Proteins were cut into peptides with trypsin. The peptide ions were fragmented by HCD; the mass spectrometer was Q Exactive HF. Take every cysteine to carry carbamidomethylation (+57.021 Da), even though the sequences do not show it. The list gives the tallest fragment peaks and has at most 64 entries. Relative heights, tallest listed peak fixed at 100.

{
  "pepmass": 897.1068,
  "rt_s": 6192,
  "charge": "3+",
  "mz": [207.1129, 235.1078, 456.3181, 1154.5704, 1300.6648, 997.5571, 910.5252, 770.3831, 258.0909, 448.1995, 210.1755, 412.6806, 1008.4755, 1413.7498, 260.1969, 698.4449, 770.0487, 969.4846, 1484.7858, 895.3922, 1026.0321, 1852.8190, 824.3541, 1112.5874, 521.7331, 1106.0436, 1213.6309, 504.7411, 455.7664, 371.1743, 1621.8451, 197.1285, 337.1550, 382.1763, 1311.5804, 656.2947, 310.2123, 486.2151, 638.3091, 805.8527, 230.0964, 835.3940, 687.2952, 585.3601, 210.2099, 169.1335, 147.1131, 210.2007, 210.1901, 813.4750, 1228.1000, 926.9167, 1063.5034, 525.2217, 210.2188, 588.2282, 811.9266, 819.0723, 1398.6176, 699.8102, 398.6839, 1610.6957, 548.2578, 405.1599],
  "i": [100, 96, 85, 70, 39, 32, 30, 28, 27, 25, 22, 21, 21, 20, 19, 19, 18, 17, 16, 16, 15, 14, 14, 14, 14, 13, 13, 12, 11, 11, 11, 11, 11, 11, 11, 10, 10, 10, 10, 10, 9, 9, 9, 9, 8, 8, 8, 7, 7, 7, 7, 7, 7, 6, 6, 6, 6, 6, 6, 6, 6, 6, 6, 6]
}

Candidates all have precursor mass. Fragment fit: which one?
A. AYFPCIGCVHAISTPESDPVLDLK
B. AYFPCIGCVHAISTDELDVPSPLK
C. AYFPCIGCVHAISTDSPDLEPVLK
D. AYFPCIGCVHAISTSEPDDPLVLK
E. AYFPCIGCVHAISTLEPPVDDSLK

C, sequence AYFPCIGCVHAISTDSPDLEPVLK. Matches (b and y ions) = 15 for A, 16 for B, 22 for C, 15 for D and 15 for E.

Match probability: 99%
Annotation:
147.1131  y_1
169.1335  int PV-CO
197.1285  int PV
207.1129  a_2
230.0964  int PC-CO
235.1078  b_2
258.0909  int PC
260.1969  y_2
310.2123  int PVL
371.1743  int PCI
382.1763  b_3
405.1599  int FPC
455.7664  y_8²⁺
456.3181  y_4
585.3601  y_5
588.2282  int PCIGC
687.2952  int PCIGCV
698.4449  y_6
770.0487  y_21³⁺
770.3831  y_21³⁺+i
813.4750  y_7
819.0723  y_22³⁺
910.5252  y_8
969.4846  y_18²⁺
997.5571  y_9
1026.0321  y_19²⁺
1106.0436  y_20²⁺
1112.5874  y_10
1154.5704  y_21²⁺
1213.6309  y_11
1228.1000  y_22²⁺
1300.6648  y_12
1413.7498  y_13
1484.7858  y_14
1621.8451  y_15